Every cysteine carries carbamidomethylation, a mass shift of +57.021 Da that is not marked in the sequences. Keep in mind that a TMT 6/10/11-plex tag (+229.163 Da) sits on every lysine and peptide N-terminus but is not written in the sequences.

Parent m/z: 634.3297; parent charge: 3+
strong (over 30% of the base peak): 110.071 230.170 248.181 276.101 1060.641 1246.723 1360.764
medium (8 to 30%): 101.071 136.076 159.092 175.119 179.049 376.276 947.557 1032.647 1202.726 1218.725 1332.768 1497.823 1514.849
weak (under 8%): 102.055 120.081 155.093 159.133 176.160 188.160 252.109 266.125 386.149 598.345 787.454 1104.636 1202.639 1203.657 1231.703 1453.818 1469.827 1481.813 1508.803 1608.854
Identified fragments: 179.049 (y1 +C) | 276.101 (y2 +P) | 947.557 (b5) | 1060.641 (b6 +I) | 1246.723 (b7 +W) | 1360.764 (b8 +N) | 1497.823 (b9 +H) | 386.149 (y3-H2O) | 1608.854 (b10-NH3) | 1032.647 (a6) | 1218.725 (a7) | 1332.768 (a8) | 1469.827 (a9) | 252.109 (internal-NH) | 266.125 (internal-HQ) | 101.071 (imm. Q) | 102.055 (imm. E) | 110.071 (imm. H) | 159.092 (imm. W) | 230.170 (tag ion)
Top candidate: SKEGSIWNHQPC (confident)
Modifications: only the fixed ones
Theoretical neutral mass: 1899.9667 Da
Intensity explained: 72%
Bonds covered: 7 of 11
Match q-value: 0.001
Termini: one end was not made by the enzyme
Order taken from the database: S1-S5

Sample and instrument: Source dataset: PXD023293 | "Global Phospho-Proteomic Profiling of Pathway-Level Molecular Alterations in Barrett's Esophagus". The sample was taken from Homo sapiens. The sample: material: esophageal biopsy; multiplexed: Barrett's esophagus, paired adjacent normal and non-Barrett's control biopsies. The protein sample was treated with trypsin for digestion. These spectra were measured on Q Exactive HF-X. Fragment m/z values are singly charged equivalents where a charge could be assigned, and as recorded otherwise.